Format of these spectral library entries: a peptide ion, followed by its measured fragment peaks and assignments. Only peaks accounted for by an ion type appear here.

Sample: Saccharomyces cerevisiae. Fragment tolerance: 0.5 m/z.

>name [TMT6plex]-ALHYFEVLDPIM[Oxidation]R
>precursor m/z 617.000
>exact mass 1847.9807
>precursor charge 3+
   Ion m/z  intensity annotation
================================
    357.62        124      b4 2+
    431.61        123      b5 2+
    495.74        501      b6 2+
    532.21        419         y4
    545.53        999      b7 2+
    551.24        144         b3
    568.29         53      y9 2+
    601.98        204      b8 2+
    647.32        170         y5
    648.16         63     y5 M+1
    659.64        734      b9 2+
    714.34         53         b4
    760.34        242         y6
    761.27         83     y6 M+1
    859.28         74         y7
Conf.: 0.99

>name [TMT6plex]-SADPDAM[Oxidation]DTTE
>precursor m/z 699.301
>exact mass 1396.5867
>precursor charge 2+
   Ion m/z  intensity annotation
================================
    249.06        202         y2
    388.16         78         b2
    465.24        149         y4
    503.11        336         b3
    612.06        269         y5
    683.15        127         y6
    690.29        999 parent-H2O 2+
    715.20         65         b5
    786.38        248         b6
    895.31        254         y8
    933.34        310         b7
   1010.32        109         y9
   1048.31        138         b8
   1149.55        588         b9
Conf.: 0.99

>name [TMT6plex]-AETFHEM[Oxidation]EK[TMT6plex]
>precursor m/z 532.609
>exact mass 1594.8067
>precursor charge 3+
   Ion m/z  intensity annotation
================================
    376.23        249         y1
    408.29        661      b5 2+
    430.28        115         b2
    459.71        301      y5 2+
    472.80        999      b6 2+
    505.32        659         y2
    506.17         89     y2 M+1
    526.61        534 parent-H2O 3+
    546.34        181      b7 2+
    610.79        177      b8 2+
    652.23        347         y3
    653.22         80     y3 M+1
    678.25        691         b4
    781.27        229         y4
    815.31        207         b5
Conf.: 0.99

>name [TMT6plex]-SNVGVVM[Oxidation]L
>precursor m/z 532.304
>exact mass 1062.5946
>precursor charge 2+
   Ion m/z  intensity annotation
================================
    261.13         60     y2-H2O
    279.06        640         y2
    378.11        516         y3
    379.20         64     y3 M+1
    431.14         53         b2
    502.23         35         a3
    523.42        452 parent-H2O 2+
    587.33         41         b4
    633.30         34         y6
    686.38        695         b5
    687.30         49     b5 M+1
    785.41        999         b6
Conf.: 0.98

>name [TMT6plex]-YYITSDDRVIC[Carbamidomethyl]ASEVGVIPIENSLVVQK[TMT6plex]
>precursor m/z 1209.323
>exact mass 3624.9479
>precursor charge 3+
   Ion m/z  intensity annotation
================================
    504.33         80         y2
    603.45        166         y3
    604.48         49     y3 M+1
    669.42         42         b3
    702.52         98         y4
    703.71         51     y4 M+1
    735.21         41     y11 2+
    815.62         43         y5
    902.68         52         y6
    952.16        156     b14 2+
    972.51        173         b6
    973.57         98     b6 M+1
   1016.72         99         y7
   1017.77         53     y7 M+1
   1079.83        755     b17 2+
   1087.50         84         b7
   1136.37        999     b18 2+
   1145.70         73         y8
   1146.68         44     y8 M+1
   1306.16         40     b21 2+
   1328.02        172     y22 2+
   1338.73         45    y10-NH3
   1339.75         43 y10-NH3 M+1
   1355.83        838        y10
   1356.81        779    y10 M+1
   1468.88        127        y11
   1624.97         71        y13
   1626.06        105     b27 2+
Conf.: 0.99